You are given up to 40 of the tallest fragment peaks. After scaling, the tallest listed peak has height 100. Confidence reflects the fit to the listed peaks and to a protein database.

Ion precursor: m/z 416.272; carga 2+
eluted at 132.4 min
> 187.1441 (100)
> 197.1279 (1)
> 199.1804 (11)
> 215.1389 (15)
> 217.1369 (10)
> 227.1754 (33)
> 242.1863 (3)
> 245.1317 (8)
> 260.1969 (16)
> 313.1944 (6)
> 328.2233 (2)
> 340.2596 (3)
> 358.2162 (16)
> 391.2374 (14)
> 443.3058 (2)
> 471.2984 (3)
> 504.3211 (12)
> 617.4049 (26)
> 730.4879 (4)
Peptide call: TLLLMIK
Posterior probability: 0.99
PTMs: none
Molecular formula: C39H74N8O9S
Monoisotopic mass: 830.5299 Da
Explained intensity: 97%
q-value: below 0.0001
Species: Chlorobaculum tepidum
Observed mass: 830.529 Da
Matched peaks: a2 at 187.14, b2-18 at 197.13, int. LL-28 at 199.18, b2 at 215.14, int. LM-28 at 217.14, int. LL at 227.18, y2-18 at 242.19, int. LM at 245.13, y2 at 260.20, b3 at 328.22, int. LLL at 340.26, int. LLM at 358.22, y3 at 391.24, int. LLLM at 471.30, y4 at 504.32, y5 at 617.40, y6 at 730.49

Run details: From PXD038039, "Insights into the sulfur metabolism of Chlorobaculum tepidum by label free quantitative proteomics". The sample was taken from Chlorobaculum tepidum TLS. Sample conditions: material: whole cell lysate; time: 20 hours post incubation. The digesting enzyme was trypsin. Frag. method: HCD.